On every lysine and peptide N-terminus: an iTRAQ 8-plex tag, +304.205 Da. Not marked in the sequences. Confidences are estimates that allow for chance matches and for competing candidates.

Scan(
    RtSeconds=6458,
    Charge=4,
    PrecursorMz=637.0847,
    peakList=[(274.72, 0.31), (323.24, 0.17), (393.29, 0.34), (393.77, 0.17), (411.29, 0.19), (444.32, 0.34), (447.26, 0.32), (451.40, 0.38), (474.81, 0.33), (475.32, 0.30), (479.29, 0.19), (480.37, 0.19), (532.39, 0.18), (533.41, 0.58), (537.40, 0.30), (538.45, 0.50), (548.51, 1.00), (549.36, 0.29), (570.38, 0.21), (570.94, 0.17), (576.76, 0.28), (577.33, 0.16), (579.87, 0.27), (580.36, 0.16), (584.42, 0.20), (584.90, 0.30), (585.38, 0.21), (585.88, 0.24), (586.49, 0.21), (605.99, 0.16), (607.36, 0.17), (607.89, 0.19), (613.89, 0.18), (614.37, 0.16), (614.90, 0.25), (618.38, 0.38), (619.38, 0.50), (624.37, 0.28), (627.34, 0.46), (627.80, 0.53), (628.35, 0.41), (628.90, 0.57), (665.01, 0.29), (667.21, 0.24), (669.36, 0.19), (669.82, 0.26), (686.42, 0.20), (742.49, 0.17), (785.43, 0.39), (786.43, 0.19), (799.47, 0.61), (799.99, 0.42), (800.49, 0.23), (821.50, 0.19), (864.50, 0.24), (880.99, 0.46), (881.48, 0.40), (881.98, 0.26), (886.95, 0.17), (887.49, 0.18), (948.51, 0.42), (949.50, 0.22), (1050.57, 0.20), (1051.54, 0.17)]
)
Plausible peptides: {"AM[Oxidation]YVYPPNVESSPELPK": "80%"}
Measured neutral mass: 2544.310 Da
Ion assignments:
mz,ion
451.40,y1
548.51,y2
274.72,y2++
887.49,y5
444.32,y5++
799.47,y12++
880.99,y13++
686.42,b3
785.43,b4
948.51,b5
628.90,b8++
549.36,y2 isotope
949.50,b5 isotope

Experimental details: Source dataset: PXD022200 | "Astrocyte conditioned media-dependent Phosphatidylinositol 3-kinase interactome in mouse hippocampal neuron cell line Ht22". This one is from Mus musculus. Experimental condition: strain: Ht22; material: cells; extract: PI3K p85 immunoprecipitate; mixed channels: astrocyte conditioned media x3, cell-free media x3, blocking-peptide negative control. The digestion used trypsin. Mass spectrometer Orbitrap Fusion, fragmentation CID. Expect fragment mass errors of up to 0.5 m/z.